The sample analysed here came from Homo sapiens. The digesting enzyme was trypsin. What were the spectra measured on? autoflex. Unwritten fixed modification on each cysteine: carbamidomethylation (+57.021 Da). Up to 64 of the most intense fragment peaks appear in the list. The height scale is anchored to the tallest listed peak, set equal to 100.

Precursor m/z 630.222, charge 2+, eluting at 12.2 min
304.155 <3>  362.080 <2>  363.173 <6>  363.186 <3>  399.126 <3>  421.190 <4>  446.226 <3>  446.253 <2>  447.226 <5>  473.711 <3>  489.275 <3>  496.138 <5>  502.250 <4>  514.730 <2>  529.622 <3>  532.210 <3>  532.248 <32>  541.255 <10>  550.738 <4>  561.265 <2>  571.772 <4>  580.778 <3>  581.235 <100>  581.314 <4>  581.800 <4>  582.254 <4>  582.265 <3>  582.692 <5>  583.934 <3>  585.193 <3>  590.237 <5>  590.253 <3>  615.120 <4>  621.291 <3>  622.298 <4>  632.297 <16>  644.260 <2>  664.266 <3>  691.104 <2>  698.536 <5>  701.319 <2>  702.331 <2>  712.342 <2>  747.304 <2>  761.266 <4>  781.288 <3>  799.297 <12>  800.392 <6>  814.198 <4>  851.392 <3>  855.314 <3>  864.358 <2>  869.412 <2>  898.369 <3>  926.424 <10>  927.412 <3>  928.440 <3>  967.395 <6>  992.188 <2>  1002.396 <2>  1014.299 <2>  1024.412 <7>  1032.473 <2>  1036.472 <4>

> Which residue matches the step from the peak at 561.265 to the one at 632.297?
The separation is 71.032, consistent with alanine (A) at residue mass 71.037.

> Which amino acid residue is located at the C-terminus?
R, arginine.

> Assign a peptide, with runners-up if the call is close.
HGS(+79.97)VS(+79.97)ADEAAR [very strong]

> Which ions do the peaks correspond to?
362.080 = b3+; 363.173 = b4-H3PO4+; 561.265 = y5+; 581.235 = precursor-H3PO4++; 632.297 = y6+; 701.319 = y7-H3PO4+; 781.288 = y7-H2O+; 799.297 = y7+; 800.392 = y8-H3PO4+; 898.369 = y8+; 967.395 = y9-H3PO4+; 1014.299 = b9+; 1024.412 = y10-H3PO4+

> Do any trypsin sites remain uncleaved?
Zero missed sites.

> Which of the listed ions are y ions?
y5, y6, y7 and y8.

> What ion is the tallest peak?
m/z 581.235 is due to precursor-H3PO4++, that is, the whole peptide after loss of phosphoric acid.

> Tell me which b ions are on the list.
b3 and b9.